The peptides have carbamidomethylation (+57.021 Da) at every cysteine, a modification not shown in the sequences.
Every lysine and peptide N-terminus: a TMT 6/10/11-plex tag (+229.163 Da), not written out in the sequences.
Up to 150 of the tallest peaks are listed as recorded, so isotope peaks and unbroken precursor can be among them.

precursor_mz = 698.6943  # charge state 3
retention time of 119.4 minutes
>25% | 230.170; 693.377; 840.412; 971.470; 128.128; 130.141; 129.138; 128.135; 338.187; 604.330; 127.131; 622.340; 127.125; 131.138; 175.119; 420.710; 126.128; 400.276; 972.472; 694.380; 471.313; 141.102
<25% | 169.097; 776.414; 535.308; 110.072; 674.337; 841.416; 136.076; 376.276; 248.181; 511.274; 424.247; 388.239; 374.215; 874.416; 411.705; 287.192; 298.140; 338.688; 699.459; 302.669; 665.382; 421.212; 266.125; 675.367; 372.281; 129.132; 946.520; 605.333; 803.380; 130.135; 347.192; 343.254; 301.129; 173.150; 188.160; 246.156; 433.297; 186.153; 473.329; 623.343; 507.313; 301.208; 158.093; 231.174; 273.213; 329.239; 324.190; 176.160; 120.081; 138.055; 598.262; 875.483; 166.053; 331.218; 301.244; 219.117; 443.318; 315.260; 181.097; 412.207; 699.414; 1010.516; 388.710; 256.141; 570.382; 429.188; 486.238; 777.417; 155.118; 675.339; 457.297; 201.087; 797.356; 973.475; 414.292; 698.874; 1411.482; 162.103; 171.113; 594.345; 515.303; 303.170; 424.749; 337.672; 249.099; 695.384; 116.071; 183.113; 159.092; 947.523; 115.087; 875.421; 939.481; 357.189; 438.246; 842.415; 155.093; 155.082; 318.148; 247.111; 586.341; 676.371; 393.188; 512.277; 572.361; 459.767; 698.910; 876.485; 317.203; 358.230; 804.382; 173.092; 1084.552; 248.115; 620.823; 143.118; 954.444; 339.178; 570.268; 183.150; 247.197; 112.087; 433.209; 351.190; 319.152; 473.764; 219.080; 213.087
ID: TGFSAM(ox)VALPAEYHQAR - 0.99
Formula: C90[13C]4H145N24[15N]O27S
Error: +2.1 ppm
Explained intensity: 70%
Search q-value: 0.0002
Order taken from the database: none
Interpreted peaks:
* 110.07 = imm. H
* 112.09 = imm. R-17
* 120.08 = imm. F
* 126.13 = reporter
* 127.13 = reporter
* 127.13 = reporter
* 128.13 = reporter
* 128.14 = reporter
* 129.13 = reporter
* 129.14 = reporter
* 130.14 = reporter
* 130.14 = reporter
* 131.14 = reporter
* 136.08 = imm. Y
* 141.10 = int. PA-28
* 143.12 = int. VA-28
* 158.09 = y1-17
* 169.10 = int. PA
* 171.11 = int. VA
* 173.09 = int. AE-28
* 175.12 = y1
* 201.09 = int. AE
* 219.08 = int. AM(ox)
* 219.12 = int. M(ox)V-28
* 230.17 = cleaved tag
* 231.17 = cleaved tag iso1
* 246.16 = y2
* 247.11 = int. M(ox)V
* 256.14 = y4^2
* 266.13 = int. HQ
* 298.14 = int. PAE
* 301.13 = int. YH
* 318.15 = int. AM(ox)V
* 331.22 = b1
* 337.67 = y5^2
* 357.19 = y3-17
* 374.22 = y3
* 388.24 = b2
* 393.19 = y6-18^2
* 429.19 = int. YHQ
* 486.24 = y8^2
* 507.31 = a3
* 511.27 = y4
* 512.28 = y4 iso1
* 535.31 = b3
* 594.35 = a4
* 598.26 = int. PAEYH
* 604.33 = b4-18
* 605.33 = b4-18 iso1
* 622.34 = b4
* 623.34 = b4 iso1
* 665.38 = a5
* 674.34 = y5
* 675.34 = y5 iso1
* 675.37 = b5-18
* 676.37 = b5-18 iso1
* 693.38 = b5
* 694.38 = b5 iso1
* 695.38 = b5 iso2
* 776.41 = b6-64
* 777.42 = b6-64 iso1
* 803.38 = y6
* 804.38 = y6 iso1
* 840.41 = b6
* 841.42 = b6 iso1
* 842.42 = b6 iso2
* 874.42 = y7
* 875.42 = y7 iso1
* 875.48 = b7-64
* 876.49 = b7-64 iso1
* 939.48 = b7
* 946.52 = b8-64
* 947.52 = b8-64 iso1
* 954.44 = y8-17
* 971.47 = y8
* 972.47 = y8 iso1
* 973.48 = y8 iso2
* 1010.52 = b8
* 1084.55 = y9

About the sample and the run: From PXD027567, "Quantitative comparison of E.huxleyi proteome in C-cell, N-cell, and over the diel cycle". This one is from Emiliania huxleyi. The enzyme used for digestion was trypsin. Tandem mass spectra were obtained on Q Exactive HF by means of HCD fragmentation.